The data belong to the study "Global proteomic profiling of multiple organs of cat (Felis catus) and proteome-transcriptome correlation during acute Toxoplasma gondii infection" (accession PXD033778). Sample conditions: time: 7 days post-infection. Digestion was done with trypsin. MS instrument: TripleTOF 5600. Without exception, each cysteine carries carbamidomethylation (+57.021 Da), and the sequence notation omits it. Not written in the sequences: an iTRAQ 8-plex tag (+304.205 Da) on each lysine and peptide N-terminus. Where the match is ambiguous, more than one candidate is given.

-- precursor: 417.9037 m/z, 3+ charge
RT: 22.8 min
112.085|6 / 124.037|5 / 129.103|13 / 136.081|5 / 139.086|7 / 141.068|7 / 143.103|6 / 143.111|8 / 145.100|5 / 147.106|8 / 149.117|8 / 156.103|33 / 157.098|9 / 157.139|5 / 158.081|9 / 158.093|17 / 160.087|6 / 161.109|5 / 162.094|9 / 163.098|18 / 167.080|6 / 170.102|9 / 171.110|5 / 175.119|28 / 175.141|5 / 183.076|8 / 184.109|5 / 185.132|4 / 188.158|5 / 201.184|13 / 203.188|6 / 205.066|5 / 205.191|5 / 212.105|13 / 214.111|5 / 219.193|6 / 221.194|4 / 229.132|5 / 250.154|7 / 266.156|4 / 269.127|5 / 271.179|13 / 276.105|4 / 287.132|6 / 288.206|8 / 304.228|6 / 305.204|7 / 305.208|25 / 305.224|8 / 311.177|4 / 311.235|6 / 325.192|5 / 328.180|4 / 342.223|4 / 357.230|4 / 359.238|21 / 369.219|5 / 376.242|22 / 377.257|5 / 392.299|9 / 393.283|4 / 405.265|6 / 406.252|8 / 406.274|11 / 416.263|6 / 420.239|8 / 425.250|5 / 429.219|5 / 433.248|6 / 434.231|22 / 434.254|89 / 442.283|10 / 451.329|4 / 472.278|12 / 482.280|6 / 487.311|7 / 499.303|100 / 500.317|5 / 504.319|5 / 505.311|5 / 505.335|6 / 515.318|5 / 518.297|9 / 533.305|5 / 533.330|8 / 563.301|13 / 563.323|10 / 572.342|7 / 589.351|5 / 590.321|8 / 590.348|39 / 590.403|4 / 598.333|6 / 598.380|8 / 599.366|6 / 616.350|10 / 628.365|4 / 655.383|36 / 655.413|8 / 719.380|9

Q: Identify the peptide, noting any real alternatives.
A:
1. EVGVGM[Oxidation]ALR, probability 0.98

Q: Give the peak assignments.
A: y1-NH3 (158.093) | y1 (175.119) | y2-NH3 (271.179) | y2 (288.206) | y3 (359.238) | b1 (434.254) | y5-CH4SO (499.303) | a2 (505.335) | b2-H2O (515.318) | b2 (533.330) | y5 (563.301) | b3-H2O (572.342) | b3 (590.348) | y7 (719.380)

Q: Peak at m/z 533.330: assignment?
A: m/z 533.330 is identified as b2, representing the first 2 residues (EV), charge 1+.

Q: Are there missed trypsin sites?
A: None.